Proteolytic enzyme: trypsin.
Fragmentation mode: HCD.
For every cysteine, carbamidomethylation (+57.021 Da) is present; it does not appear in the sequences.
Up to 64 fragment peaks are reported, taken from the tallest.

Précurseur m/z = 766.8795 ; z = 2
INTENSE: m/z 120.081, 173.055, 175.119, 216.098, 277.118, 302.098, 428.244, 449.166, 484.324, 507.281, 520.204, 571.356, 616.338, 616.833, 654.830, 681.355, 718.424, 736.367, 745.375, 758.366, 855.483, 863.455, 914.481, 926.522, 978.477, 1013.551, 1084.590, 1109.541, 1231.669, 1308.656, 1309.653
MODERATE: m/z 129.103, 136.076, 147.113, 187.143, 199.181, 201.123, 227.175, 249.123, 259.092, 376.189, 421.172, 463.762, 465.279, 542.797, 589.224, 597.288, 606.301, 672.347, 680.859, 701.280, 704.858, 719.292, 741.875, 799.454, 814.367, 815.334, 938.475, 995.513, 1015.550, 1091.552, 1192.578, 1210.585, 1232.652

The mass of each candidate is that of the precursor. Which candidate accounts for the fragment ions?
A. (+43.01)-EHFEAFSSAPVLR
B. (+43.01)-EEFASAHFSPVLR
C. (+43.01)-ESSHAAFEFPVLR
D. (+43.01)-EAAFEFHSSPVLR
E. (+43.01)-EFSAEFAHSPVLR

Choose B, (+43.01)-EEFASAHFSPVLR.

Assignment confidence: confident, 99%
Annotation:
855.483: y7
718.424: y6
1013.551: y9
302.098: b2
1084.590: y10
571.356: y5
926.522: y8
173.055: b1
449.166: b3
758.366: parent-NH3++
484.324: y4
428.244: y7++
175.119: y1
507.281: y9++
520.204: b4
120.081: imm(F)
616.338: y11++
277.118: int. EF
681.355: y12++ iso1
1231.669: y11
542.797: y10++
680.859: y12++
589.224: b5-H2O
421.172: a3
672.347: y12-NH3++
815.334: b7
249.123: int. EF-CO
463.762: y8++